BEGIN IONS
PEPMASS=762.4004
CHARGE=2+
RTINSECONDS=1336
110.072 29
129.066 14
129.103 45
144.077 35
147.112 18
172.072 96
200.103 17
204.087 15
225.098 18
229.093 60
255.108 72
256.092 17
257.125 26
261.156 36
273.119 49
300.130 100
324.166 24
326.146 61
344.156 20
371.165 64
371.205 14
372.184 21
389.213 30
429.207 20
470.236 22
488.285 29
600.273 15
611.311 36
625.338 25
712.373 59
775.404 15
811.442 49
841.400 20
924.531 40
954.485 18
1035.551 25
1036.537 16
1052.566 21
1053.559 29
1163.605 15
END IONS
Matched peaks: 147.112 [y1], 261.156 [y2], 389.213 [y3], 488.285 [y4], 625.338 [y5], 712.373 [y6], 811.442 [y7], 924.531 [y8], 172.072 [b1], 273.119 [b2], 344.156 [b3], 600.273 [b5], 129.103 [y1-H2O], 371.205 [y3-H2O], 372.184 [y3-NH3], 1035.551 [y9-NH3], 1163.605 [y10-NH3], 255.108 [b2-H2O], 256.092 [b2-NH3], 326.146 [b3-H2O], 144.077 [a1], 200.103 [int. AQ], 225.098 [int. SH], 257.125 [int. QQ], 324.166 [int. VSH], 429.207 [int. TAQQ], 110.072 [immonium H]
Candidate peptides: {"[+43.0058]-QTAQQIVSHVQNK": "99%"}
Modified residues: carbamylation on the N-terminus | Chemical formula: C63H106N22O22 | Intensity explained: 68% | Backbone bonds with an ion: 11 of 12

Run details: Taxonomy: Homo sapiens. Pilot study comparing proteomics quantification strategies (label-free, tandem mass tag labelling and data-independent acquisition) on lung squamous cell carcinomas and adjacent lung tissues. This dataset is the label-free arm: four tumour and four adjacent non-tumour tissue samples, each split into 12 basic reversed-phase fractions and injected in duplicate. Sample conditions: material: lung tissue; clinical group: lung squamous cell carcinoma tumor; method: label-free LC-MS/MS, Q Exactive, basic reversed-phase fractionation; fraction: bRPLC fraction 02. The digest was prepared with trypsin. The data were collected using HCD fragmentation.